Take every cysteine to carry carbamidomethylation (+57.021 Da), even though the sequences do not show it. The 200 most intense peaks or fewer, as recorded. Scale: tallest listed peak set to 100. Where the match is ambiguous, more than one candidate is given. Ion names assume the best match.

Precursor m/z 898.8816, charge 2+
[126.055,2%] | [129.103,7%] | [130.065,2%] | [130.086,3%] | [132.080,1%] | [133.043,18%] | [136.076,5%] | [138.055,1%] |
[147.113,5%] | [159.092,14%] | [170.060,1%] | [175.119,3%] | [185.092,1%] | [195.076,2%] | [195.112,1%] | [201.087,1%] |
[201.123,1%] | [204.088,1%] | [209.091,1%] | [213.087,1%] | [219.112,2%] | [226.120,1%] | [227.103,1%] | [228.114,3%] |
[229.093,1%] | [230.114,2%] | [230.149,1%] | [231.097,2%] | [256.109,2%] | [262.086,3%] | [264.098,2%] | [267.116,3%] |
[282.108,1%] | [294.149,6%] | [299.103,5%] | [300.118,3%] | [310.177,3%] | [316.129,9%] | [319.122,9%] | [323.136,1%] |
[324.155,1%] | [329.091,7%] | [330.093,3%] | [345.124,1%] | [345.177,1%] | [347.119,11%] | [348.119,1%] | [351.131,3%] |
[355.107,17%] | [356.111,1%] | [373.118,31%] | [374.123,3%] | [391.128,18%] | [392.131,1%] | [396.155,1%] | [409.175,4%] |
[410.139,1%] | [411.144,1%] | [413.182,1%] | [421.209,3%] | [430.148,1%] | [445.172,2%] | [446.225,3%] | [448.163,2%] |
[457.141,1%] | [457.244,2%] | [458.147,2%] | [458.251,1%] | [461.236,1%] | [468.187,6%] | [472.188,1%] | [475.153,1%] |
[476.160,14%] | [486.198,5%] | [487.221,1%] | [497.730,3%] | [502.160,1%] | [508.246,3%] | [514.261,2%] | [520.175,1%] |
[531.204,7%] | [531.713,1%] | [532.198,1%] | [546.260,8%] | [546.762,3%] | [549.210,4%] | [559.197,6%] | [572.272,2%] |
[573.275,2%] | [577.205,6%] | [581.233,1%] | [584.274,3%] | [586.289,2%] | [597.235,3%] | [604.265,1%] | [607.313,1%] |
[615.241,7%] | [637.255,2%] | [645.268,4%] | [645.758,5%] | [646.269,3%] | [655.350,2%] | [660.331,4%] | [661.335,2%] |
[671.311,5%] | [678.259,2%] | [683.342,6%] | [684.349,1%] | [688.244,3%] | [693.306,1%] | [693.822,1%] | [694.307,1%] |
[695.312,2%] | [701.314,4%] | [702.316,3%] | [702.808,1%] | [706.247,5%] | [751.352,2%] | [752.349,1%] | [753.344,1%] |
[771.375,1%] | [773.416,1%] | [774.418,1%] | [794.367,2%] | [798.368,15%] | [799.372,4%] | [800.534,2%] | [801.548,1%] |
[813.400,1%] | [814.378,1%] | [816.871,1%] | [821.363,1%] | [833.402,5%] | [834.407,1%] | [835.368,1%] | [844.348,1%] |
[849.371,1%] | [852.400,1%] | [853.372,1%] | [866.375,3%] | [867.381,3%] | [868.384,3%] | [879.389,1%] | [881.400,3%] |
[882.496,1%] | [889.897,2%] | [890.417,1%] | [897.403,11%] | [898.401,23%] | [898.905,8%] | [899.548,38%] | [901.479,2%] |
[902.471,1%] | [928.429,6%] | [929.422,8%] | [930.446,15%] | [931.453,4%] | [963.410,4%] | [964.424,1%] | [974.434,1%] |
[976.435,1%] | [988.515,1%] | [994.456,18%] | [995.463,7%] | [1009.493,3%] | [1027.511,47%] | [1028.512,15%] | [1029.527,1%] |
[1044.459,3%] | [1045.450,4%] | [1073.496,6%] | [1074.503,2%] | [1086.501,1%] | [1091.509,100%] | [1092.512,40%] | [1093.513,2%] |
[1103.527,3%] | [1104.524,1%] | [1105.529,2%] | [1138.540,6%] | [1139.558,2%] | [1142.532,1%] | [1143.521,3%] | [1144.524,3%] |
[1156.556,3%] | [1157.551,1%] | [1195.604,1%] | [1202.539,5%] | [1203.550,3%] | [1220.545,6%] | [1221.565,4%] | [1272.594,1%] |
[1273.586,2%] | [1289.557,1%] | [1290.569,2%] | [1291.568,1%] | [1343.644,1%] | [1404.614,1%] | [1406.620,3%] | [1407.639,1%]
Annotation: 147.11 y1 +K | 294.15 y2 +M(ox) | 409.18 y3 +D | 508.25 y4 +V | 671.31 y5 +Y | 994.46 y8 +PPE | 497.73 y8++ | 1091.51 y9 +P | 546.26 y9++ | 1220.55 y10 +E | 1406.62 y11 +W | 231.10 b2 +ET | 391.13 b3 +C | 577.21 b4 +W | 706.25 b5 +E | 129.10 y1-H2O | 130.09 y1-NH3 | 230.15 y2-CH4SO | 345.18 y3-CH4SO | 607.31 y5-CH4SO | 833.40 y7-CH4SO | 879.39 y7-H2O | 976.44 y8-H2O | 1027.51 y9-CH4SO | 1073.50 y9-H2O | 514.26 y9-CH4SO++ | 1156.56 y10-CH4SO | 1202.54 y10-H2O | 695.31 y11-NH3++ | 213.09 b2-H2O | 373.12 b3-H2O | 559.20 b4-H2O | 688.24 b5-H2O | 549.21 a4 | 678.26 a5 | 195.11 PP internal | 209.09 EP-H2O internal | 227.10 EP internal | 262.09 TC internal | 316.13 WE internal | 319.12 CW-CO internal | 324.16 EPP internal | 347.12 CW internal | 413.18 WEP internal | 421.21 EPPP internal | 448.16 TCW internal | 458.15 CWE-H2O internal | 476.16 CWE internal | 487.22 PPEY internal | 584.27 PPPEY internal | 586.29 PPEYV internal | 604.27 PEYVD internal | 683.34 PPPEYV internal | 701.31 PPEYVD internal | 133.04 imm(C(cam)) | 136.08 imm(Y) | 159.09 imm(W) | 348.12 CW internal M+1 | 374.12 b3-H2O M+1 | 392.13 b3 M+1 | 546.76 y9++ M+1 | 684.35 PPPEYV internal M+1 | 702.32 PPEYVD internal M+1 | 834.41 y7-CH4SO M+1 | 995.46 y8 M+1 | 1028.51 y9-CH4SO M+1 | 1074.50 y9-H2O M+1 | 1092.51 y9 M+1 | 1093.51 y9 M+2 | 1157.55 y10-CH4SO M+1 | 1203.55 y10-H2O M+1
Peptide: ETCWEPPPEYVDM(ox)K
Confidence: secure
Formula: C79H113N17O27S2 | Bond coverage: 10 of 13 | Protein match: LD24714p (Prp40, Q9VQK5) | Protein positions: 116-129 | Precursor neutral mass: 1795.749 Da

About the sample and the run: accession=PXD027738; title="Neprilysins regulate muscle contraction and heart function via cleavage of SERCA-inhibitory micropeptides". In terms of species, the sample is from Drosophila melanogaster. The study asks how the Drosophila endopeptidase Neprilysin 4 (Nep4) regulates SERCA-inhibitory Sarcolamban micropeptides, and through them muscle contraction and heart function. In this dataset, anti-GFP pull-downs from third instar larvae expressing GFP-tagged Nep4 in muscle were run to find interaction partners. Label-free quantification was planned against GFP-only control genotypes. Digestion enzyme: trypsin. Instrument of acquisition: Q Exactive.